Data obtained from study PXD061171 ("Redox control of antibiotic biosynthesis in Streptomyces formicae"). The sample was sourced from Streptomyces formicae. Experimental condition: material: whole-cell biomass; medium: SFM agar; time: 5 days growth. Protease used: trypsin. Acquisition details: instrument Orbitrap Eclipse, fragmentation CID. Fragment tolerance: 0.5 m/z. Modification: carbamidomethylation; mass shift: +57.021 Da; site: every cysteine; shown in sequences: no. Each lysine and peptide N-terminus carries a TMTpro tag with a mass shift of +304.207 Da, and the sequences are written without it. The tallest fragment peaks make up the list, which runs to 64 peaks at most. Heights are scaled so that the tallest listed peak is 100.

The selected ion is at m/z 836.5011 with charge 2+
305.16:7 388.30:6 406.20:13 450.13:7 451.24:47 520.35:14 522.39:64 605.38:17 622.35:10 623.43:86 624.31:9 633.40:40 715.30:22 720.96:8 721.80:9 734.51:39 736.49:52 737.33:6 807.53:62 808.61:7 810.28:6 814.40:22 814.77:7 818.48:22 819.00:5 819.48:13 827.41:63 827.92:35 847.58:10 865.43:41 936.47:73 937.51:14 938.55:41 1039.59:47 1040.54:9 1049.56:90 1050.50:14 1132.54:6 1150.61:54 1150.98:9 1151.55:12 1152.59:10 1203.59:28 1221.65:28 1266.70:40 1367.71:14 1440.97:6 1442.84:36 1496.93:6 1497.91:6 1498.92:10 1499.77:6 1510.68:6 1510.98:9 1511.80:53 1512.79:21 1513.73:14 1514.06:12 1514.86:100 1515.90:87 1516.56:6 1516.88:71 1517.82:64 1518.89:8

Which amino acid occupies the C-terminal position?
K (lysine).

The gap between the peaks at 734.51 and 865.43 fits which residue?
For a gap of 130.92, the match is methionine (M), with residue mass 131.04.

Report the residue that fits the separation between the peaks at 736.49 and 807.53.
Here the gap is 71.04, a match for alanine (A) with its residue mass of 71.04.

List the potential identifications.
TNLTMALTAK (99%)

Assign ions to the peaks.
406.20 [b1]; 451.24 [y1]; 520.35 [b2]; 522.39 [y2]; 605.38 [a3 or y3-H2O]; 623.43 [y3]; 624.31 [y3 13C]; 633.40 [b3]; 734.51 [b4]; 736.49 [y4]; 737.33 [y4 13C]; 807.53 [y5]; 808.61 [y5 13C]; 827.41 [precursor-H2O^2]; 847.58 [b5-H2O]; 865.43 [b5]; 936.47 [b6]; 937.51 [b6 13C]; 938.55 [y6]; 1039.59 [y7]; 1040.54 [y7 13C]; 1049.56 [b7]; 1050.50 [b7 13C]; 1132.54 [b8-H2O]; 1150.61 [b8]; 1203.59 [b9-H2O]; 1221.65 [b9]; 1266.70 [y9]

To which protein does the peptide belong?
(S)-3-amino-2-methylpropionate transaminase (gabT, A0ABY3WGA2), residues 157 to 166 (not unique: other genes encoding it, 1).

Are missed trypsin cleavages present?
No missed sites.